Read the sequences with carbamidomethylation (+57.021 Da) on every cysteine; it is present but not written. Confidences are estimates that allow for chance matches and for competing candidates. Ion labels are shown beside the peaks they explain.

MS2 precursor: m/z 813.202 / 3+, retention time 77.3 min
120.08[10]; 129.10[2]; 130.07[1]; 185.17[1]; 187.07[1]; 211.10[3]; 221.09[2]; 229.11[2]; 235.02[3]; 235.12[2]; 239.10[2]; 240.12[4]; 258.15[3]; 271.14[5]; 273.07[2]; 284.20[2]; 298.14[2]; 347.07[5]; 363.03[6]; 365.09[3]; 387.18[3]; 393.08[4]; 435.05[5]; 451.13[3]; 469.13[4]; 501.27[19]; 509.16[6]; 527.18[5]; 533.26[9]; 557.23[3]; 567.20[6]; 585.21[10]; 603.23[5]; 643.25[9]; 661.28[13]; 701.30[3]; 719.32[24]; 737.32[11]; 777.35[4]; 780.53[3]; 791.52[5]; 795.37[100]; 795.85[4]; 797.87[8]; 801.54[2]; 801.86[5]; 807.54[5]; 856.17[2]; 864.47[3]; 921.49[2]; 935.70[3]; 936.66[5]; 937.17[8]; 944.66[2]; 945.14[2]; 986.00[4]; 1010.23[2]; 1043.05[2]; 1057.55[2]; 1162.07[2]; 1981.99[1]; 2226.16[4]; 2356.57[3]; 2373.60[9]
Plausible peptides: no confident match
Measured neutral mass: 2436.584 Da

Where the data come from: Phosphopeptide analysis by LC-MS/MS on a TripleTOF 5600; identification with Mascot and label-free quantification with Skyline. Recorded for this sample: organism: Physcomitrella patens. Digestion protease: trypsin. Which instrument? TripleTOF 5600.